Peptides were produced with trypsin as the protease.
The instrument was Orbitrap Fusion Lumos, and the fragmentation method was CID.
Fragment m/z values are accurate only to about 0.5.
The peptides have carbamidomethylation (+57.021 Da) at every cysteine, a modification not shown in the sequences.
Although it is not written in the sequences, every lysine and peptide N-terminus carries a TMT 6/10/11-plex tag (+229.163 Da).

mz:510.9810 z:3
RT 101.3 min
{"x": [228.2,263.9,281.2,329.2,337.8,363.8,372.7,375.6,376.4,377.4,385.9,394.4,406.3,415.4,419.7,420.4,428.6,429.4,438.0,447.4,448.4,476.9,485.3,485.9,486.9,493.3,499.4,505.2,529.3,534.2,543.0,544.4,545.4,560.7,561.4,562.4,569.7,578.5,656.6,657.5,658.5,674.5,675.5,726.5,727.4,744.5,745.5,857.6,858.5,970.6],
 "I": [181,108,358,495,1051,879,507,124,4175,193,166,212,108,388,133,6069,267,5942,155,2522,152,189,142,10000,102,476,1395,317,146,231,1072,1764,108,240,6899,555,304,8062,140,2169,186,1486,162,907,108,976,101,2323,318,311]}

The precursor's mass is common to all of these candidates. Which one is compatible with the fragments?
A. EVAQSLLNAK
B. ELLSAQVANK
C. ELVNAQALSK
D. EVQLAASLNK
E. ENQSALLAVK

A, sequence EVAQSLLNAK.

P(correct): 99%
Assigned peaks: b(7)^2 = 485.9 | b(9)^2 = 578.5 | y(3) = 561.4 | b(6)-H2O^2 = 420.4 | b(6)^2 or y(2)-H2O = 429.4 | y(1) = 376.4 | y(2) = 447.4 | b(6) = 857.6 | b(4) = 657.5 | y(3)-NH3 = 544.4 | y(4) = 674.5 | b(8)^2 = 543.0 | y(4)^2 = 337.8 | b(5) = 744.5 | b(5)-H2O = 726.5 | b(5)-H2O^2 = 363.8 | y(3) 13C = 562.4 | b(5)^2 = 372.7 | y(3)^2 = 281.2 | b(6) 13C = 858.5 | prec-H2O^3 = 505.2 | b(7) = 970.6 | y(5)^2 = 394.4 | y(1) 13C = 377.4 | b(4) 13C = 658.5 | y(4) 13C = 675.5 | y(2) 13C = 448.4 | y(3)-NH3 13C = 545.4 | b(5) 13C = 745.5